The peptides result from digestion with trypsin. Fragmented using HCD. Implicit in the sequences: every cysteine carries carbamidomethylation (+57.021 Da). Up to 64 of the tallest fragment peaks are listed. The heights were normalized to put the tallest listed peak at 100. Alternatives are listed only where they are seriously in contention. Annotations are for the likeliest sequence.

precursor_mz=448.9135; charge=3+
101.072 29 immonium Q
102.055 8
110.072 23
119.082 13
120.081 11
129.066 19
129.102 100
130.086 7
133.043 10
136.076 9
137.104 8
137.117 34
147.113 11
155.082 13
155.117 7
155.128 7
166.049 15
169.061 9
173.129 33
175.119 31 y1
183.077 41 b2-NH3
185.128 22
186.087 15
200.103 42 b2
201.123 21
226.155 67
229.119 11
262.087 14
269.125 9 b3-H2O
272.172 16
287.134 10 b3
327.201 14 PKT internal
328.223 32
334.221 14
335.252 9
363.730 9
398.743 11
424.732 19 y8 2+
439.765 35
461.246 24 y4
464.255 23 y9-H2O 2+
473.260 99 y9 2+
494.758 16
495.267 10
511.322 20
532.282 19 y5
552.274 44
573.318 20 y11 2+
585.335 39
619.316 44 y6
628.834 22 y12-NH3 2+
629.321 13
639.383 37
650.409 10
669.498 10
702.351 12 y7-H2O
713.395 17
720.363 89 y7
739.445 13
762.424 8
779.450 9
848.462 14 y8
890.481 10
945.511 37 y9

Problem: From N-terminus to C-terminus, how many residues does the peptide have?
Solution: The peptide has 13 residues.

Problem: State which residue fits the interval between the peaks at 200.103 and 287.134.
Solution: The gap comes to 87.031. The residue that fits is serine (S), residue mass 87.032.

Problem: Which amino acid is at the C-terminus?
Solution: Arginine, R.

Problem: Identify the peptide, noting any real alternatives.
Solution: AQSLPKTSASQAR, probability 0.99

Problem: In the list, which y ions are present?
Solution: y1, y4, y5, y6, y7, y8, y9 and y11.

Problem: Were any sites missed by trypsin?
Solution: No cut occurred after K6, so the count is 1.

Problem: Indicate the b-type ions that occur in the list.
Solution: b2 and b3.

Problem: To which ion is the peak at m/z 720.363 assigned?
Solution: The annotation at m/z 720.363 is y7, which stands for the last 7 residues (TSASQAR), charge 1+.